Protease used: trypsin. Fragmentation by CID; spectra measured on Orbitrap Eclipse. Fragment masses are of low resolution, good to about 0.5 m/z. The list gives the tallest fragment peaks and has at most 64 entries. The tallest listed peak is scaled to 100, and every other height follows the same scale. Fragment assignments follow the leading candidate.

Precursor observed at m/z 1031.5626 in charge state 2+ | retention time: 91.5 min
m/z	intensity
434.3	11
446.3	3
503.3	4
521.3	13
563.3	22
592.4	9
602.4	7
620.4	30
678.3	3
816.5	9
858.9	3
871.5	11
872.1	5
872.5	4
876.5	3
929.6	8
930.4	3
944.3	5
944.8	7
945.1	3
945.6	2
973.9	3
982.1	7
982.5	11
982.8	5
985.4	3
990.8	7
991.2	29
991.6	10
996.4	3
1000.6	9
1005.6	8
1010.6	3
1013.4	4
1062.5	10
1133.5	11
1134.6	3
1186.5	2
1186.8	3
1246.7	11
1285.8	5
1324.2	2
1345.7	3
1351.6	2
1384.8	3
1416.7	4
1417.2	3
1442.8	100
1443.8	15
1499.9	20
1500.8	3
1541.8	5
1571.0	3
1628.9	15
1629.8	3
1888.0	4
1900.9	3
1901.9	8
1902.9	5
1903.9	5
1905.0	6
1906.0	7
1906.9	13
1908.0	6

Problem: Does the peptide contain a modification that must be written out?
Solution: Yes (a TMTpro tag on the N-terminus).

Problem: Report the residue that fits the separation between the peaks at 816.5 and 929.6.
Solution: The gap equals 113.1 and corresponds to leucine or isoleucine (L/I), which has a residue mass of 113.1.

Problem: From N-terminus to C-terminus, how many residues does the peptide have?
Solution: Its length is 17 residues.

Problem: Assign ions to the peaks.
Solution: {"563.3": "y5+", "678.3": "y6+", "876.5": "y8+", "1005.6": "y9+", "1062.5": "y10+", "1133.5": "y11+", "1246.7": "y12+", "1345.7": "y13+", "1442.8": "y14+", "1541.8": "y15+", "1628.9": "y16+", "434.3": "b1+", "521.3": "b2+", "620.4": "b3+", "816.5": "b5+", "929.6": "b6+", "1000.6": "b7+", "1186.8": "b9+", "1285.8": "b10+", "1384.8": "b11+", "1499.9": "b12+", "1571.0": "b13+", "1888.0": "b16+", "602.4": "b3-H2O+", "982.5": "b7-H2O+", "592.4": "a3+", "930.4": "b6+ 13C", "1134.6": "y11+ 13C", "1443.8": "y14+ 13C", "1500.8": "b12+ 13C", "1629.8": "y16+ 13C"}

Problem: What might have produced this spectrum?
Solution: [+304.2071]-ESVPVLAGEVVDASVMR
Confidence in the match: 99%
Other candidates: none

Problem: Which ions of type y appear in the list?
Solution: y5, y6, y8, y9, y10, y11, y12, y13, y14, y15 and y16.

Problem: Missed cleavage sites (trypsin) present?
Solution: There are none.